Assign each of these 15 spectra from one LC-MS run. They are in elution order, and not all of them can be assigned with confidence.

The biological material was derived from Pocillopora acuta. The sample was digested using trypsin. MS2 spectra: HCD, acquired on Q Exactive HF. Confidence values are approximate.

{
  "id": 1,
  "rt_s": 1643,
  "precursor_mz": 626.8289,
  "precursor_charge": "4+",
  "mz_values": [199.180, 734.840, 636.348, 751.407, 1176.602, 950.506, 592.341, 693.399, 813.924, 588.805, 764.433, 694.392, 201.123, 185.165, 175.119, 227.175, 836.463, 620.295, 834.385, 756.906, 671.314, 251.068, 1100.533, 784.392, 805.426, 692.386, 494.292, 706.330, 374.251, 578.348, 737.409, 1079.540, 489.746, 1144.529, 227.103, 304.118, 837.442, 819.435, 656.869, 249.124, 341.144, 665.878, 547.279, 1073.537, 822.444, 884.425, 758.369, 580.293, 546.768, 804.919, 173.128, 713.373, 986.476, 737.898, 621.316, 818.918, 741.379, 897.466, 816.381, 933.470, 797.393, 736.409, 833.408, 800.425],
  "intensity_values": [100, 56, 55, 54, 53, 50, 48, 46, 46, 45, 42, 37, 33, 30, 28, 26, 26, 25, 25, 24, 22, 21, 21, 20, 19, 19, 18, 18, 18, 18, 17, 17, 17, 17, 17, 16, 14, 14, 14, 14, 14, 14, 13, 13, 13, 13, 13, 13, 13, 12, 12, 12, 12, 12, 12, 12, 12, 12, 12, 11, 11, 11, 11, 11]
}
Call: LIGDGAKNQLTTNPENTVFDAKR at M+2
Chance of being right: 75%
Could also be: LIGDGAKNQLTTN[+0.9840]PENTVFDAKR at M+1 10%
The 1 Da shift has two readings: isotope or deamidation.
Ions assigned for the first candidate:
- y1, 175.12
- y3, 374.25
- y5, 636.35
- y7, 836.46
- y8, 950.51
- y9, 1079.54
- y10, 1176.60
- y10++, 588.81
- b2, 227.18
- y7-NH3, 819.44
- y10-NH3++, 580.29
- b8-H2O, 751.41
- a2, 199.18
- internal NPE, 341.14

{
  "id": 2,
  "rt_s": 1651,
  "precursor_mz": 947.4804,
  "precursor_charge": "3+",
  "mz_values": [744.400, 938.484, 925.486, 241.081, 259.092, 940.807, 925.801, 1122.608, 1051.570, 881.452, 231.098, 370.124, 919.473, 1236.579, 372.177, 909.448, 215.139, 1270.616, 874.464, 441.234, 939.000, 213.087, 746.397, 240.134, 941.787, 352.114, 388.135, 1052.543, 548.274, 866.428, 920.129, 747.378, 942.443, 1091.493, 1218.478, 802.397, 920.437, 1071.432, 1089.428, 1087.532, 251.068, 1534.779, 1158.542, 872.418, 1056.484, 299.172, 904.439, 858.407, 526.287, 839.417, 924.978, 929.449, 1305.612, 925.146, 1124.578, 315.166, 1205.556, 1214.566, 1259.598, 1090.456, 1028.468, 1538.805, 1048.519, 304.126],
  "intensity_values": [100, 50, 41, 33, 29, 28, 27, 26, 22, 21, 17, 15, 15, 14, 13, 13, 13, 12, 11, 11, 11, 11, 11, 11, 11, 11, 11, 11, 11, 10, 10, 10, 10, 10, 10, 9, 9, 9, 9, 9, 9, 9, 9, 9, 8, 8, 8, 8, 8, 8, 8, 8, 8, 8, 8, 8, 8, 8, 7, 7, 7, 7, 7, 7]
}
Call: ELELDM[+15.9949]NKTNVNGGAIALGHPVGTSGAR at M+3
Chance of being right: 60%
Could also be: ELELDM[+15.9949]N[+0.9840]KTNVNGGAIALGHPVGTSGAR at M+2 25%
The 1 Da shift has two readings: isotope or deamidation.
Ions assigned for the first candidate:
- y6, 548.27
- y8, 744.40
- y9, 881.45
- y9++, 441.23
- y10, 938.48
- y11, 1051.57
- y11++, 526.29
- y12, 1122.61
- y17, 1534.78
- y19++, 874.46
- y20++, 924.98
- b3, 372.18
- b16++, 858.41
- y7-H2O++, 315.17
- b21-NH3++, 1087.53
- b25-NH3++, 1259.60
- a2, 215.14
- parent-CH4SO+++, 925.15
- parent-NH3+++, 940.81
- internal GGAI, 299.17
- parent-CH4SO+++ isotope, 925.49

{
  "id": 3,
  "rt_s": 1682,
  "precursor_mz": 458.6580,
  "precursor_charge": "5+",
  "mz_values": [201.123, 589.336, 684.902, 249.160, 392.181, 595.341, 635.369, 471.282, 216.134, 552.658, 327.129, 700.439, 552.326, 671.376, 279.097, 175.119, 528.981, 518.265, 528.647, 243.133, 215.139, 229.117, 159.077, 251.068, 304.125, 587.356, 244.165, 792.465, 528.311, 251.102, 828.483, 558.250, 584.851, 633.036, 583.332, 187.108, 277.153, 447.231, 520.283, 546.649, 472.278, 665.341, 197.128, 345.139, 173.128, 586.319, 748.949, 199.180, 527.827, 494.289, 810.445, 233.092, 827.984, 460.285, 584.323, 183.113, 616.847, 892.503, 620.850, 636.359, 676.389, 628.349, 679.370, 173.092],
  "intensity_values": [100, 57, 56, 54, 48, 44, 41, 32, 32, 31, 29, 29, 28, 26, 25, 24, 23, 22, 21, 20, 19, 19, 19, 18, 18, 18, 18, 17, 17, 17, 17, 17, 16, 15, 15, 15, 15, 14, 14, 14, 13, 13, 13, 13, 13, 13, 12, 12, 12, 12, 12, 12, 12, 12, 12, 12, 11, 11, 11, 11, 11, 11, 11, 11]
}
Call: LYDIEASKVNTLIRPDGQKK at M+1
Chance of being right: 99%
Share of listed intensity explained: 40% | Bond coverage: 11 of 19
Ions assigned:
- y4, 460.29
- y8++, 471.28
- y9++, 527.83
- y11++, 635.37
- y12++, 684.90
- y13++, 748.95
- y14++, 792.47
- y14+++, 528.65
- y15++, 827.98
- y15+++, 552.33
- y16++, 892.50
- y16+++, 595.34
- y17+++, 633.04
- y18+++, 671.38
- b2, 277.15
- b3, 392.18
- y12-NH3++, 676.39
- a2, 249.16
- y14+++ isotope, 528.98
- y15+++ isotope, 552.66
- y15++ isotope, 828.48

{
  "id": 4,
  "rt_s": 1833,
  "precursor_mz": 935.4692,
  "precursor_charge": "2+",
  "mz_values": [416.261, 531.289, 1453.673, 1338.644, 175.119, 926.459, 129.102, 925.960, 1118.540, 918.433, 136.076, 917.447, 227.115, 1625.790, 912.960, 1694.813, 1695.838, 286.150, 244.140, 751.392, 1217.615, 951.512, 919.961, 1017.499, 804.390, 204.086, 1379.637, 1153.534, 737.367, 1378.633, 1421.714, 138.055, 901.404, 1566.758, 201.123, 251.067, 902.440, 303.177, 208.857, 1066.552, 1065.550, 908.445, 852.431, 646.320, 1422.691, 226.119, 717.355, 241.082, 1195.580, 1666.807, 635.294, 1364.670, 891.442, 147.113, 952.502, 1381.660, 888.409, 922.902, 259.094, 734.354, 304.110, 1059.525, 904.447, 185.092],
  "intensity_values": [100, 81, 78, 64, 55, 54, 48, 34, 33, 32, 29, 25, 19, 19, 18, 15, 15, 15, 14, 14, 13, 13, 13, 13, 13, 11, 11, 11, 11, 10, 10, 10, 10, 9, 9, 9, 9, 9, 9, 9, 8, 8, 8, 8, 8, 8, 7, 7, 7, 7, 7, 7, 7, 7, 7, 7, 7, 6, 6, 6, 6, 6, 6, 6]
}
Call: SRGFGFVTVNSADDIQR at M+1
Chance of being right: 99%
Share of listed intensity explained: 69% | Bond coverage: 15 of 16
Ions assigned:
- y1, 175.12
- y2, 303.18
- y3, 416.26
- y4, 531.29
- y5, 646.32
- y6, 717.36
- y7, 804.39
- y8, 918.43
- y9, 1017.50
- y10, 1118.54
- y11, 1217.62
- y12, 1364.67
- y13, 1421.71
- y15, 1625.79
- y16++, 891.44
- b2, 244.14
- b7, 751.39
- b8, 852.43
- b9, 951.51
- b10, 1065.55
- b13, 1338.64
- b14, 1453.67
- b15, 1566.76
- b16, 1694.81
- y2-NH3, 286.15
- y8-NH3, 901.40
- b2-NH3, 227.12
- b6-NH3, 635.29
- b7-NH3, 734.35
- parent-H2O++, 925.96
- parent-NH3++, 926.46
- internal VT, 201.12
- b10 isotope, 1066.55

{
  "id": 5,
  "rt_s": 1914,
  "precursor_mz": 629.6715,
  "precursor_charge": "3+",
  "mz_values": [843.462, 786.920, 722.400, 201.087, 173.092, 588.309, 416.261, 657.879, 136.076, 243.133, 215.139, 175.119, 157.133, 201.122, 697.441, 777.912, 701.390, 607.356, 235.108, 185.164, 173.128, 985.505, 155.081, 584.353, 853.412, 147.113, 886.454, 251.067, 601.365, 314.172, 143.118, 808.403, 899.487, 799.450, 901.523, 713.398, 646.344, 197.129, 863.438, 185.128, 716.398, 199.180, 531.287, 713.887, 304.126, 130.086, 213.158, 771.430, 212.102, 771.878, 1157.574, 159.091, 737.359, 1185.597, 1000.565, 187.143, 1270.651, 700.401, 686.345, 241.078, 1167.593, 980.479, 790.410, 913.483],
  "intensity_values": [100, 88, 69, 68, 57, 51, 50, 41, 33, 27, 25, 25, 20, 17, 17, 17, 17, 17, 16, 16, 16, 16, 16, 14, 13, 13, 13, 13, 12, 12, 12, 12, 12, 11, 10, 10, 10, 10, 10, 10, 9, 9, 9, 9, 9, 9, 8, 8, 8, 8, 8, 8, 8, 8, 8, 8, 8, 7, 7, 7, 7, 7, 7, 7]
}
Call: AELEETGRVLSIGDGIAR at M+1
Chance of being right: 99%
Share of listed intensity explained: 69% | Bond coverage: 12 of 17
Ions assigned:
- y1, 175.12
- y4, 416.26
- y5, 531.29
- y6, 588.31
- y7, 701.39
- y9, 901.52
- y10, 1000.57
- y12++, 607.36
- y13++, 657.88
- y14++, 722.40
- y15++, 786.92
- y16++, 843.46
- b2, 201.09
- b3, 314.17
- b9, 985.51
- b11, 1185.60
- y14-H2O++, 713.40
- y14-NH3++, 713.89
- y15-H2O++, 777.91
- b11-H2O, 1167.59
- a2, 173.09
- internal IA-CO, 157.13
- internal LS-CO, 173.13
- internal IA, 185.13
- internal VL-CO, 185.16
- internal LS, 201.12
- internal VL, 213.16
- internal EL-CO, 215.14
- internal EL, 243.13

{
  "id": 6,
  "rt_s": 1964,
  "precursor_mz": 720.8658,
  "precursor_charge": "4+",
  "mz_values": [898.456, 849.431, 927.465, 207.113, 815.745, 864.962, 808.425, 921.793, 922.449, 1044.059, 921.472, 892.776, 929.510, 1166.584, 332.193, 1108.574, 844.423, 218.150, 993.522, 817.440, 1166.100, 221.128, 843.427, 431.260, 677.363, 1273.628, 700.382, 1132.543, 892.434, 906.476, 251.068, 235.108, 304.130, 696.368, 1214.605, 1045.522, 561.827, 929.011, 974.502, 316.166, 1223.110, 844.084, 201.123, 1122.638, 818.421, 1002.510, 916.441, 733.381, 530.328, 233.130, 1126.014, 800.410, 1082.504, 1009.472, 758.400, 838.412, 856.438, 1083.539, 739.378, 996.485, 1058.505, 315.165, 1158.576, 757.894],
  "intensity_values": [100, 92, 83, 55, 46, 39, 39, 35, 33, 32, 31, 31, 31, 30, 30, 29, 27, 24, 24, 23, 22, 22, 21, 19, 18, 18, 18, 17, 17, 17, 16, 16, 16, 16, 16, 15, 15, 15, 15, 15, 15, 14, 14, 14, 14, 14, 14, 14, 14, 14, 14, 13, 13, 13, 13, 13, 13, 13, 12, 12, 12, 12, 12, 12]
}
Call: VSFTNDETEKLTDRIQNAGTEVVNAK at M+1
Chance of being right: 99%
Share of listed intensity explained: 63% | Bond coverage: 20 of 25
Ions assigned:
- y2, 218.15
- y3, 332.19
- y4, 431.26
- y5, 530.33
- y8, 817.44
- y10, 1002.51
- y13++, 700.38
- y14++, 757.89
- y15++, 808.43
- y16++, 864.96
- y17++, 929.01
- y18++, 993.52
- y19++, 1044.06
- y19+++, 696.37
- y20++, 1108.57
- y20+++, 739.38
- y21++, 1166.10
- y22++, 1223.11
- y22+++, 815.75
- y23++, 1273.63
- y23+++, 849.43
- y24+++, 898.46
- y25+++, 927.47
- b17++, 996.49
- y2-NH3, 201.12
- y3-NH3, 315.17
- y8-NH3, 800.41
- y16-NH3++, 856.44
- y22-NH3++, 1214.61
- b3-H2O, 316.17
- internal SF-CO, 207.11
- internal SF, 235.11
- y14++ isotope, 758.40
- y17++ isotope, 929.51

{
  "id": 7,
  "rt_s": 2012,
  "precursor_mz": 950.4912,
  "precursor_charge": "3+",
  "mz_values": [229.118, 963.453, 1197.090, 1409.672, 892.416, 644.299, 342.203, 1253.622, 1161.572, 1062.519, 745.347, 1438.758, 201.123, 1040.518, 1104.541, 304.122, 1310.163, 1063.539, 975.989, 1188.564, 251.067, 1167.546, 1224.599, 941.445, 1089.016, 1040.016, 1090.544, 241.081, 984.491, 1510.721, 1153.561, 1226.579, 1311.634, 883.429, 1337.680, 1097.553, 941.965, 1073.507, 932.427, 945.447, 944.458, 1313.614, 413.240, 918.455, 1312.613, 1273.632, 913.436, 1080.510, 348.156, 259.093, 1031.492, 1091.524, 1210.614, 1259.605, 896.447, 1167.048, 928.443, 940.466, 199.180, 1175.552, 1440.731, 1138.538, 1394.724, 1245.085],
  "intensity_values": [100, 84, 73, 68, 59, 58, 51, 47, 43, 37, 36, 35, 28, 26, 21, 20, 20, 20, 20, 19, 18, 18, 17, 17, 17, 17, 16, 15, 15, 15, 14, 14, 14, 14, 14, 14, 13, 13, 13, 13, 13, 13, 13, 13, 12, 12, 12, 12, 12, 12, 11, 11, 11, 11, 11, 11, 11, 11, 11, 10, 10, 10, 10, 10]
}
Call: VEIIANEQGNRITPSYVAFTPENER at M+2
Chance of being right: 90%
Share of listed intensity explained: 55% | Bond coverage: 13 of 24
Ions assigned:
- y5, 644.30
- y6, 745.35
- y7, 892.42
- y8, 963.45
- y9, 1062.52
- y11, 1312.61
- y12, 1409.67
- y13, 1510.72
- y17++, 975.99
- y18++, 1040.02
- y19++, 1104.54
- y22++, 1253.62
- y23++, 1310.16
- b2, 229.12
- b3, 342.20
- b13, 1438.76
- y8-H2O, 945.45
- y21-NH3++, 1188.56
- a2, 201.12
- internal PSY, 348.16
- y18++ isotope, 1040.52
- y11 isotope, 1313.61

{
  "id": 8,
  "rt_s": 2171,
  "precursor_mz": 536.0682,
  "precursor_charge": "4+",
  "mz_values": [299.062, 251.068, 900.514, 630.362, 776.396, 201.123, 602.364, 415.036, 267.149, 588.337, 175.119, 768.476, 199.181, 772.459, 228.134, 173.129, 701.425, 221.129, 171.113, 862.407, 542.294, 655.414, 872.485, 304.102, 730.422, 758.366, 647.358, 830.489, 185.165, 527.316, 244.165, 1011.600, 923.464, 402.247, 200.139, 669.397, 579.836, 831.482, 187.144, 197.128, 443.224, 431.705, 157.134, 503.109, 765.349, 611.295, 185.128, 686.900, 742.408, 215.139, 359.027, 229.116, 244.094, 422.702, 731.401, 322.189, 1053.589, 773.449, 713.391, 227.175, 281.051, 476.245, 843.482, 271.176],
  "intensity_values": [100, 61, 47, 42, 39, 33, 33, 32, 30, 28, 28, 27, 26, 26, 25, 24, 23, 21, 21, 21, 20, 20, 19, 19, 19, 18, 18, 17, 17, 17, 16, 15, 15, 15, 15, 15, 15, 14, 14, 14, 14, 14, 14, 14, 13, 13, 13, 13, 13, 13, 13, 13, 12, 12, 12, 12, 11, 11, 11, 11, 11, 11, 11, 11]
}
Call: ILKAGGEVITFDQLALRAPK at M+1
Chance of being right: 90%
Share of listed intensity explained: 15% | Bond coverage: 8 of 19
Ions assigned:
- y2, 244.17
- y6, 655.41
- y9, 1011.60
- y10++, 579.84
- y11++, 630.36
- y12++, 686.90
- b2, 227.18
- b7, 669.40
- b8, 768.48
- a2, 199.18

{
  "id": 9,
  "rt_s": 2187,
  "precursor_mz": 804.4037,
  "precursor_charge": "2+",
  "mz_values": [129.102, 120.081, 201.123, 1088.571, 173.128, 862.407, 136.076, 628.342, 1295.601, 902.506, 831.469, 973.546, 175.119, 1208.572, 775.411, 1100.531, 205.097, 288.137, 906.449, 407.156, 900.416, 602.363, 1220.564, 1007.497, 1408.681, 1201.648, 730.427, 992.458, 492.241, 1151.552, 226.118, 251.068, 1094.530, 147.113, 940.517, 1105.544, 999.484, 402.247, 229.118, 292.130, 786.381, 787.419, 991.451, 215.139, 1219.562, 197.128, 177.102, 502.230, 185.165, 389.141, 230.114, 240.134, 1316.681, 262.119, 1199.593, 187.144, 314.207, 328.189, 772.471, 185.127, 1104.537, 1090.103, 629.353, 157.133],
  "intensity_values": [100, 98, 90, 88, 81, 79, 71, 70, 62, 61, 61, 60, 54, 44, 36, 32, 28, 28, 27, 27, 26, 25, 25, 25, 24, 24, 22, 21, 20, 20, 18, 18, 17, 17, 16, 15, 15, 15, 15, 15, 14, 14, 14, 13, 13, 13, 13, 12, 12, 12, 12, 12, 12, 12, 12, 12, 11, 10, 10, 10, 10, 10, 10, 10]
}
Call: FGSDLDAATQSLLNR
Chance of being right: 99%
Share of listed intensity explained: 34% | Bond coverage: 11 of 14
Ions assigned:
- y1, 175.12
- y3, 402.25
- y5, 602.36
- y6, 730.43
- y7, 831.47
- y8, 902.51
- y9, 973.55
- y10, 1088.57
- y11, 1201.65
- y12, 1316.68
- b2, 205.10
- b3, 292.13
- b4, 407.16
- b4-H2O, 389.14
- b5-H2O, 502.23
- a2, 177.10
- internal SLL, 314.21
- F immonium, 120.08

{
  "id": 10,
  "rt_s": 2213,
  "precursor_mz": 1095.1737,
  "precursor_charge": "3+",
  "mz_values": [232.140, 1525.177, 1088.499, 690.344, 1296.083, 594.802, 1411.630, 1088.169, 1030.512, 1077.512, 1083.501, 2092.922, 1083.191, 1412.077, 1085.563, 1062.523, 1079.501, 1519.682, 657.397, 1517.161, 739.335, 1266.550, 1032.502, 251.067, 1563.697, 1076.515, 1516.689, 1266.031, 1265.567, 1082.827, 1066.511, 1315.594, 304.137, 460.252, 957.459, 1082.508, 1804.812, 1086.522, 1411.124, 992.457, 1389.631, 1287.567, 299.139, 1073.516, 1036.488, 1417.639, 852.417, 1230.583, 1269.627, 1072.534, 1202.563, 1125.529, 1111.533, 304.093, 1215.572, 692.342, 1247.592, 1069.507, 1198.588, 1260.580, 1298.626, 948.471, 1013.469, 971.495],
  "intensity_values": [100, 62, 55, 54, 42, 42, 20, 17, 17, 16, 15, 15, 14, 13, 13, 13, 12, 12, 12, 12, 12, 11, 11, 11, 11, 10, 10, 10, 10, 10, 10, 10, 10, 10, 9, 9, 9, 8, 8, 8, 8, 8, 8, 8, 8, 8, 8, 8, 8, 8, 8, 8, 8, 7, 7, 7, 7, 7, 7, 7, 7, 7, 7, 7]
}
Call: SRGFGFVTFNNSSSVSEACDRLNDTELDGR at M+3
Chance of being right: 60%
Ions assigned:
- y2, 232.14
- y4, 460.25
- y6, 690.34
- y9, 1032.50
- y10++, 594.80
- y13++, 739.34
- y23++, 1265.57
- b20, 2092.92
- b24++, 1296.08
- b26++, 1411.12
- b28++, 1525.18
- y12-NH3, 1389.63
- b24-NH3++, 1287.57
- b28-NH3++, 1516.69
- parent-H2O+++, 1088.17
- parent-NH3+++, 1088.50
- b26++ isotope, 1411.63

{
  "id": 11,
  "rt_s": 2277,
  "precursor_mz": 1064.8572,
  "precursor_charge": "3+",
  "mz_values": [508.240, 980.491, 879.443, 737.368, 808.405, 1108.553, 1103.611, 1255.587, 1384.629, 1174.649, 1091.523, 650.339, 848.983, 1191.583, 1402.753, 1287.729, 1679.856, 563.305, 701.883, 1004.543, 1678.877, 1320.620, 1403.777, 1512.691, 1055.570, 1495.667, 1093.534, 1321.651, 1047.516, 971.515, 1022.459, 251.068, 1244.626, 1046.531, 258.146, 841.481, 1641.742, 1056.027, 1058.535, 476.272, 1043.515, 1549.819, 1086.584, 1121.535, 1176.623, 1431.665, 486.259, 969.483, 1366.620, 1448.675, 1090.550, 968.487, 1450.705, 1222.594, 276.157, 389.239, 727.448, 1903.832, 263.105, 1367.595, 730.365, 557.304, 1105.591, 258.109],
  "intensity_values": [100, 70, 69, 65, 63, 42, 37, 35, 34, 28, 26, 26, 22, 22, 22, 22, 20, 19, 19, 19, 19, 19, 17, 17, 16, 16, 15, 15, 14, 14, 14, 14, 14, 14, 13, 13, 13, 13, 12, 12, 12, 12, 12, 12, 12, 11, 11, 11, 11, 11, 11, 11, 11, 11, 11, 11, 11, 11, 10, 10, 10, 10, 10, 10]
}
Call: DIKEKLNYVALDFEQEM[+15.9949]QTAASSSSLEK at M+2
Chance of being right: 99%
Share of listed intensity explained: 66% | Bond coverage: 22 of 27
Ions assigned:
- y2, 276.16
- y3, 389.24
- y4, 476.27
- y5, 563.31
- y6, 650.34
- y7, 737.37
- y8, 808.41
- y9, 879.44
- y10, 980.49
- y11, 1108.55
- y12, 1255.59
- y13, 1384.63
- y14, 1512.69
- y15, 1641.74
- y17, 1903.83
- b4, 486.26
- b6, 727.45
- b7, 841.48
- b8, 1004.54
- b9, 1103.61
- b10, 1174.65
- b11, 1287.73
- b12, 1402.75
- b12++, 701.88
- b13, 1549.82
- b14, 1678.88
- b16++, 968.49
- y2-H2O, 258.15
- y11-H2O, 1090.55
- y11-NH3, 1091.52
- y12-CH4SO, 1191.58
- y13-H2O, 1366.62
- y13-NH3, 1367.60
- y14-NH3, 1495.67
- b9-NH3, 1086.58
- internal EQ, 258.11
- internal DF, 263.11

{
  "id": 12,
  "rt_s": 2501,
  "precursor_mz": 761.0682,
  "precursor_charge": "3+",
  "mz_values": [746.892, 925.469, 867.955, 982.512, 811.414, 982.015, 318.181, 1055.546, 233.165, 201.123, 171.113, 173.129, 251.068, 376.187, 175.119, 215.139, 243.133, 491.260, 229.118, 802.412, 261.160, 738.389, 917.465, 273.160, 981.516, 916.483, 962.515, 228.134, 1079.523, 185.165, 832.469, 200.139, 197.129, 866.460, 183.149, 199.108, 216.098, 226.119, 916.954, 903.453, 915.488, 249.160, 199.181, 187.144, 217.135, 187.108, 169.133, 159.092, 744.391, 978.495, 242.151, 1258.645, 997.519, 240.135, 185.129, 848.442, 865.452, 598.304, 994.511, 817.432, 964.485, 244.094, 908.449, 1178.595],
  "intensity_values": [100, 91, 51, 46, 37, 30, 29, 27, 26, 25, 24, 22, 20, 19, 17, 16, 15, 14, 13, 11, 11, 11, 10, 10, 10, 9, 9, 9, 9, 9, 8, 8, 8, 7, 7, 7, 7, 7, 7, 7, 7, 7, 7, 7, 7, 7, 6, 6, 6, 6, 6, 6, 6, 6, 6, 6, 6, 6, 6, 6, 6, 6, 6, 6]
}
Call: AVFIDLEPTVVDEVRTGTYR at M+1
Chance of being right: 90%
Share of listed intensity explained: 70% | Bond coverage: 9 of 19
Ions assigned:
- y1, 175.12
- y8, 981.52
- y8++, 491.26
- y10++, 598.30
- y13++, 746.89
- y14++, 811.41
- y15++, 867.96
- y16++, 925.47
- y17++, 982.02
- y18++, 1055.55
- b2, 171.11
- b3, 318.18
- y8-NH3, 964.49
- y9-NH3, 1079.52
- y14-H2O++, 802.41
- y16-NH3++, 916.95
- internal TV-CO, 173.13
- internal PT, 199.11
- internal TV, 201.12
- internal LE-CO, 215.14
- internal ID, 229.12
- internal FI-CO, 233.17
- internal LE, 243.13
- internal FI, 261.16
- internal FID, 376.19
- y17++ isotope, 982.51

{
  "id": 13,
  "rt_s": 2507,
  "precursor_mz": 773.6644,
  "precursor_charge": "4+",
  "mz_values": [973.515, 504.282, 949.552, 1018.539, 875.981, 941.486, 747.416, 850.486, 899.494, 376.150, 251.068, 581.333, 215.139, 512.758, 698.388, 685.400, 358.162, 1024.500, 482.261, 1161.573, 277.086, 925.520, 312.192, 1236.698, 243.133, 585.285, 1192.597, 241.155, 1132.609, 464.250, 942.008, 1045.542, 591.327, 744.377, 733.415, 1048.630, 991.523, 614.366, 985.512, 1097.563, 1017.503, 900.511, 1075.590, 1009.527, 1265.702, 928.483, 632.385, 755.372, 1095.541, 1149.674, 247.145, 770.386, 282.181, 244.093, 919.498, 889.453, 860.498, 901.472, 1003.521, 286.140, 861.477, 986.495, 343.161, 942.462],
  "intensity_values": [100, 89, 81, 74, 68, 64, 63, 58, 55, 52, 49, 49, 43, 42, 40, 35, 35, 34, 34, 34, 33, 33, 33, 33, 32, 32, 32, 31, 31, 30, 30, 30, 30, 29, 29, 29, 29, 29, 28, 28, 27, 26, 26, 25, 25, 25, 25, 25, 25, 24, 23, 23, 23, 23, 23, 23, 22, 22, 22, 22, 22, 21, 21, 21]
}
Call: LEDVQIQDLGEVGEVSITKDDTLFLKGK at M+2
Chance of being right: 90%
Share of listed intensity explained: 19% | Bond coverage: 9 of 27
Ions assigned:
- y11, 1265.70
- y13++, 733.42
- y16++, 875.98
- y17++, 925.52
- y19++, 1018.54
- y21++, 1132.61
- b2, 243.13
- b3, 358.16
- b5, 585.29
- y19-H2O++, 1009.53
- a2, 215.14

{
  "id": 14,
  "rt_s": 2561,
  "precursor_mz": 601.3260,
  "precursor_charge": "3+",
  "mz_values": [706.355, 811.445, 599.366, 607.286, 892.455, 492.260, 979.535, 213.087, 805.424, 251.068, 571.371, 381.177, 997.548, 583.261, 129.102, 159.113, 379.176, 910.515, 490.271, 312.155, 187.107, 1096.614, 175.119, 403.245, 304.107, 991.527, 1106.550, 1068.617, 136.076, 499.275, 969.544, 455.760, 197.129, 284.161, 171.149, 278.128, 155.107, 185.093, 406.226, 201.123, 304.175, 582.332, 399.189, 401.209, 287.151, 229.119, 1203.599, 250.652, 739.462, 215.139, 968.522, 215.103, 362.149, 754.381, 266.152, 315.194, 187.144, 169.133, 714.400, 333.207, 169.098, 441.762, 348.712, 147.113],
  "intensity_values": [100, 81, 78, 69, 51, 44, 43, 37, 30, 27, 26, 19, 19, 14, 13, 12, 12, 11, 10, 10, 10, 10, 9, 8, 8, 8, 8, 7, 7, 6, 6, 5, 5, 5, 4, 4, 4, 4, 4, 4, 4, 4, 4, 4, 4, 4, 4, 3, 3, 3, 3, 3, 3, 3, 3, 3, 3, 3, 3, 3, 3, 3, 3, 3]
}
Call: FRVPVPDVSVVDLTCR
Chance of being right: 90%
Ions assigned:
- y1, 175.12
- y2, 278.13
- y3, 379.18
- y4, 492.26
- y5, 607.29
- y6, 706.36
- y7, 805.42
- y8, 892.46
- y9, 991.53
- y10, 1106.55
- y11, 1203.60
- b2, 304.18
- b3, 403.25
- b4++, 250.65
- b5, 599.37
- b6++, 348.71
- b7, 811.45
- b7++, 406.23
- b8, 910.52
- b8++, 455.76
- b9, 997.55
- b9++, 499.28
- b10, 1096.61
- y3-NH3, 362.15
- b2-NH3, 287.15
- b9-H2O, 979.54
- b9-H2O++, 490.27
- a5, 571.37
- a9, 969.54
- a10, 1068.62
- internal VS-CO, 159.11
- internal VS-H2O, 169.10
- internal VP-CO, 169.13
- internal PD-CO, 185.09
- internal VS, 187.11
- internal LT-CO, 187.14
- internal VP, 197.13
- internal DL-CO, 201.12
- internal PD, 213.09
- internal DV, 215.10
- internal LT, 215.14
- internal DL, 229.12
- internal VPD, 312.16
- internal PDVS, 399.19

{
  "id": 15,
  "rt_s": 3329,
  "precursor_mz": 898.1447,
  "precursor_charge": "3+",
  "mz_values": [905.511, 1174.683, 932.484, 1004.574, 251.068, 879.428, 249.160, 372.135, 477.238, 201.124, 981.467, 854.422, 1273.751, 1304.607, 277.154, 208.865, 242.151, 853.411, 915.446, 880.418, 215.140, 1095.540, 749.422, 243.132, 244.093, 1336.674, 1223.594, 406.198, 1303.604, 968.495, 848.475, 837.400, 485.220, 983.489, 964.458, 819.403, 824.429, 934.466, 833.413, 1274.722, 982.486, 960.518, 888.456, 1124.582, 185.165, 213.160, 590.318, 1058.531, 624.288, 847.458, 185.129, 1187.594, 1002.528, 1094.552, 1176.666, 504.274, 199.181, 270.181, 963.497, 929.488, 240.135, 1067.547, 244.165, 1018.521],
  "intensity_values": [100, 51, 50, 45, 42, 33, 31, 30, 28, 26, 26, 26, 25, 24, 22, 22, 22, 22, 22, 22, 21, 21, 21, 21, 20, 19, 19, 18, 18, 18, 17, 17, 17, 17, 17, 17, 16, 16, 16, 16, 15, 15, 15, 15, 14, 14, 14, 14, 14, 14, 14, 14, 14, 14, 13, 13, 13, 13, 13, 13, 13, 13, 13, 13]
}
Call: YIEAIENVPCGN[+0.9840]IVGLVGVDQFLVK at M+2
Chance of being right: 50%
Could also be: YIEAIENVPCGNIVGLVGVDQFLVK at M+3 40%
The 1 Da shift has two readings: isotope or deamidation.
Ions assigned for the first candidate:
- y6, 749.42
- y7, 848.48
- y8, 905.51
- y9, 1004.57
- y11, 1174.68
- y12, 1273.75
- b2, 277.15
- b3, 406.20
- b4, 477.24
- b5, 590.32
- b7, 833.41
- b8, 932.48
- b12, 1304.61
- b8-NH3, 915.45
- a2, 249.16
- internal IVG, 270.18